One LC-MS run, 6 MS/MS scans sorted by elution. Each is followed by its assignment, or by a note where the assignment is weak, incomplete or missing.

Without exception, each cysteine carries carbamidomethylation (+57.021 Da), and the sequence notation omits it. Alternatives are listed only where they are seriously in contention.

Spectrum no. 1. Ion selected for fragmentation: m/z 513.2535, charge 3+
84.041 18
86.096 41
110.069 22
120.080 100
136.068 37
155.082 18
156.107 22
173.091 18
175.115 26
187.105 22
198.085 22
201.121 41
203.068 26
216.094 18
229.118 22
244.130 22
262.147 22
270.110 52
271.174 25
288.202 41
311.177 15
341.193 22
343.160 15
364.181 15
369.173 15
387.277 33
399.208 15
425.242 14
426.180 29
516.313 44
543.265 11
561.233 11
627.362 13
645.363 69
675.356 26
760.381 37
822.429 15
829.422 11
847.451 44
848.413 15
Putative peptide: EAFPGDVFYLHSR
ID confidence: strong, 85%
Close rivals: VDLNTFSDEEVLR isolated at M+1, very weak, 10%
Different peptides fit this precursor.
Elemental formula: C72H100N18O20
Marked peaks under the best match: 120.080 is immonium F, 270.110 is int(PGD), 86.096 is immonium L/I, 175.115 is y1, 675.356 is y5, 110.069 is immonium H, 244.130 is y2-H2O, 262.147 is y2, 84.041 is immonium E-H2O, 173.091 is a2, 369.173 is int(PGDV), 399.208 is y3, 822.429 is y6

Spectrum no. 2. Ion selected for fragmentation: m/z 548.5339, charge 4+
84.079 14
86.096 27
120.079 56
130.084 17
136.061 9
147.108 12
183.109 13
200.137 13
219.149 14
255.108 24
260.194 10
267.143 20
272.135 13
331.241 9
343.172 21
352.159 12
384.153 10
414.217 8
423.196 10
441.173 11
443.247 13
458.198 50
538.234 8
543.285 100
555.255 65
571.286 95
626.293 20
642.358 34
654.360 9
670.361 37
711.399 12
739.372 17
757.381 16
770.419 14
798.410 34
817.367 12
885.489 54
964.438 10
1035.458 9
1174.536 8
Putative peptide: DREGIVQVFFDPDRADALK
ID confidence: very strong, 99%
Close rivals: -
Elemental formula: C97H151N27O31
Marked peaks: 543.285 is a5, 571.286 is b5, 555.255 is int(PDRAD), 120.079 is immonium F, 885.489 is y8, 458.198 is b4, 670.361 is b6, 642.358 is a6, 798.410 is b7, 86.096 is immonium L/I, 255.108 is b2-NH3, 343.172 is int(REG), 626.293 is int(PDRADA), 130.084 is y1-NH3, 770.419 is y7-H2O, 84.079 is immonium K-NH3, 272.135 is b2, 443.247 is y8++, 147.108 is y1, 441.173 is b4-NH3, 260.194 is y2, 384.153 is b3-NH3, 331.241 is y3, 414.217 is int(RADA)

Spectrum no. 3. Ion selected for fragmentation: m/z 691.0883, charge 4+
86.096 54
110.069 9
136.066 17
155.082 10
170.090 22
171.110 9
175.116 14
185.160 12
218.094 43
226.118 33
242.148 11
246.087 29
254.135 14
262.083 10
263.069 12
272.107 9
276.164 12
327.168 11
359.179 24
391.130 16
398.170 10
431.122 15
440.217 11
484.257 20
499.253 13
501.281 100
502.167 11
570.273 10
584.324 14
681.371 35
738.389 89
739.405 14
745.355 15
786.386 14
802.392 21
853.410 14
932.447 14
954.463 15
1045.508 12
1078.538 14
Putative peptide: NMITGAAQM(+15.99)DGAILVVAATDGPM(+15.99)PQTR
ID confidence: moderate, 80%
Close rivals: NM(+15.99)ITGAAQMDGAILVVAATDGPM(+15.99)PQTR, very weak, 5%
Same sequence; the site is what is uncertain.
Marked peaks under the best match: 501.281 is y4, 738.389 is y7-CH4SO, 86.096 is immonium L/I, 218.094 is a2, 681.371 is y6-CH4SO, 226.118 is int(PQ), 246.087 is b2, 359.179 is b3, 802.392 is y7, 484.257 is y4-NH3, 391.130 is int(QM(+15.99)D), 745.355 is y6, 954.463 is y9-CH4SO, 853.410 is y8-CH4SO, 1078.538 is y21-H2O++, 175.116 is y1, 499.253 is b5-H2O, 276.164 is y2, 263.069 is int(M(+15.99)D), 242.148 is int(GAI), 327.168 is int(PQT), 155.082 is int(GP), 570.273 is b6-H2O, 171.110 is int(VA)

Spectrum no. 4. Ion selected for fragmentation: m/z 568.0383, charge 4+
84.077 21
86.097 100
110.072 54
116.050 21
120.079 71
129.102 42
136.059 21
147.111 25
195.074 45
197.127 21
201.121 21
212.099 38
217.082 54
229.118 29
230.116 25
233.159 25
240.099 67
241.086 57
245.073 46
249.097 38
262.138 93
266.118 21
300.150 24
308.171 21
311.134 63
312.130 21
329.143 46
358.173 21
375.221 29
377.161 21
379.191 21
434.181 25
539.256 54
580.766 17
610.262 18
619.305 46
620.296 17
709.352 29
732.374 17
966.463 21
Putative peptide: QEAIDAVEQHGIVFIDEIDK
ID confidence: strong, 90%
Close rivals: -
Elemental formula: C100H157N25O35
Marked peaks: 86.097 is immonium L/I, 262.138 is y2, 120.079 is immonium F, 240.099 is b2-H2O, 311.134 is b3-H2O, 217.082 is int(DE-CO), 110.072 is immonium H, 245.073 is int(DE), 329.143 is b3, 129.102 is y1-H2O, 375.221 is y3, 709.352 is b7-H2O, 229.118 is int(ID), 147.111 is y1, 300.150 is int(AID), 201.121 is int(ID-CO), 266.118 is int(QH), 308.171 is int(HGI), 358.173 is y6-NH3++, 732.374 is y6, 580.766 is b11-H2O++

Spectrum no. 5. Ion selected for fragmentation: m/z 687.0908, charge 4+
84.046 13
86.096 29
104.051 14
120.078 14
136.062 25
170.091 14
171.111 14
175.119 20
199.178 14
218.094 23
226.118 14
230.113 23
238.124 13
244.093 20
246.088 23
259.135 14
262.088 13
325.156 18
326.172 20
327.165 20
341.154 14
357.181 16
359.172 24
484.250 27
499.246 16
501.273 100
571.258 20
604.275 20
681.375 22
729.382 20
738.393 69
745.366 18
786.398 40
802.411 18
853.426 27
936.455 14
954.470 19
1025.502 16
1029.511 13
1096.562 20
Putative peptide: NMITGAAQM(+15.99)DGAILVVAATDGPMPQTR
ID confidence: weak, 40%
Close rivals: NM(+15.99)ITGAAQMDGAILVVAATDGPMPQTR, very weak, 10%; NMITGAAQMDGAILVVAATDGPM(+15.99)PQTR, very weak, 10%
Same sequence; the site is what is uncertain.
Marked peaks under the best match: 501.273 is y4, 786.398 is y7, 86.096 is immonium L/I, 484.250 is y4-NH3, 359.172 is b3, 218.094 is a2, 246.088 is b2, 230.113 is int(QT), 571.258 is b6-NH3, 729.382 is y6, 327.165 is int(PQT), 175.119 is y1, 244.093 is int(DGA), 357.181 is int(DGAI), 499.246 is b5-H2O, 226.118 is int(PQ), 104.051 is immonium M, 341.154 is b3-H2O, 259.135 is y2-NH3, 171.111 is int(VA), 84.046 is immonium Q-NH3

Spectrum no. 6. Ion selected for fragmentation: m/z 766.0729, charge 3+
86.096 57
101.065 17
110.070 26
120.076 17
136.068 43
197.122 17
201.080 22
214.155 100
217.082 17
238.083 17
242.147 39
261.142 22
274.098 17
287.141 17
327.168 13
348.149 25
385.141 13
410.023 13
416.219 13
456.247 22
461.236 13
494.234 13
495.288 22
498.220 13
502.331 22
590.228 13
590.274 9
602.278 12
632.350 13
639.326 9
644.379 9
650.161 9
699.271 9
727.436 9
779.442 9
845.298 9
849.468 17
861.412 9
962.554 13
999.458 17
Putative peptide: AALITGVTGQDGSYLAEFLLEK
ID confidence: weak, 60%
Close rivals: -
Marked peaks: 86.096 is immonium L/I, 502.331 is y4, 849.468 is y7, 416.219 is y7-H2O++, 632.350 is y5-NH3, 962.554 is y8, 727.436 is b8

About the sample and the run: enzyme=trypsin.